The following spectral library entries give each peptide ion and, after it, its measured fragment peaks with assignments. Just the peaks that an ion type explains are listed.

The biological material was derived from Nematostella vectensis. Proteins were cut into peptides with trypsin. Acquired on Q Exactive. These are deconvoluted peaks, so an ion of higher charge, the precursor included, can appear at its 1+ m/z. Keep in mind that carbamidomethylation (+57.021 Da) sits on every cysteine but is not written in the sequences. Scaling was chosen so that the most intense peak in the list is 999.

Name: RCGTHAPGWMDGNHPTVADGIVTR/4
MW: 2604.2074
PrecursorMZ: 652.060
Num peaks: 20
201.123 71 internal TV
226.119 184 internal APG
545.341 232 y5
584.272 391 a5
612.268 803 b5
655.309 291 a6
660.370 101 y6
683.303 806 b6
731.404 162 y7
830.473 131 y8
931.528 84 y9
1028.572 723 y10
1336.700 99 y13
1440.585 71 b13
1451.722 110 y14
1582.750 184 y15
1808.845 112 y17-NH3
1825.856 206 y17
1904.896 96 y18-H2O
1922.918 999 y18
Match confidence: 0.99

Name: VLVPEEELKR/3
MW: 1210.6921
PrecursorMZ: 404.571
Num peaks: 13
84.045 71 imm. E-H2O
84.081 175 imm. K-NH3
86.097 999 imm. L/I
102.055 56 imm. E
175.119 207 y1
185.165 329 a2
199.108 62 internal PE-CO
213.160 183 b2
227.102 70 internal PE
674.382 129 y5
803.424 110 y6
900.478 815 y7
999.544 109 y8
Match confidence: 0.99